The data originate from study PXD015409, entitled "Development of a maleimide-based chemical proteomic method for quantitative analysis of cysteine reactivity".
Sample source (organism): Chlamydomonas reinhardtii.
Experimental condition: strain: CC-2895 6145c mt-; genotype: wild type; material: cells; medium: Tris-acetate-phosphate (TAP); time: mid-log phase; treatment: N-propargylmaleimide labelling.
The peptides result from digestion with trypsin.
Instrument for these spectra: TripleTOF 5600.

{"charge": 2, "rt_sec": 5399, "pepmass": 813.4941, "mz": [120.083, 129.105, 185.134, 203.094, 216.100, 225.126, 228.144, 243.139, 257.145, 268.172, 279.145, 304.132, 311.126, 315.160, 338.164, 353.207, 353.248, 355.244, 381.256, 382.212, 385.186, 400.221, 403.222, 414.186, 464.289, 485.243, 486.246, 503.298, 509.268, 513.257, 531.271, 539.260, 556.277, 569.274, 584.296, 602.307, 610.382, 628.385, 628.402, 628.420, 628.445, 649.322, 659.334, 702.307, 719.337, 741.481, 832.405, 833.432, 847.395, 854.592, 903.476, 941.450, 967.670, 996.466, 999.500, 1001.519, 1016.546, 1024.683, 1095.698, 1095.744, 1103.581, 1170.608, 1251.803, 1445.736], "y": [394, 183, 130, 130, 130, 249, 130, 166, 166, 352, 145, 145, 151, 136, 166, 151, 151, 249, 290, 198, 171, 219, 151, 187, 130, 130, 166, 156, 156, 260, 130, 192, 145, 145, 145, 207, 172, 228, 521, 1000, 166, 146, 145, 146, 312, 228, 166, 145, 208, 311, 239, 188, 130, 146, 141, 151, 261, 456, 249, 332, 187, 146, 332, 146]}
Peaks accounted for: y6 628.402 | y7 741.481 | y9 967.670 | y10 1024.683 | y11 1095.698 | y13 1251.803 | b3 304.132 | b7 602.307 | y6-18 610.382 | b5-18 414.186 | b6-18 513.257 | b7-18 584.296
ID: TAMAGVAGILIPGLLTK
Posterior probability: 0.90
Modified residues: none | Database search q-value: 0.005 | From protein: Chlorophyll a-b binding protein, chloroplastic (LhcI-4, Q75VY7) | Location: 79-95 | Protein's organism: Chlamydomonas reinhardtii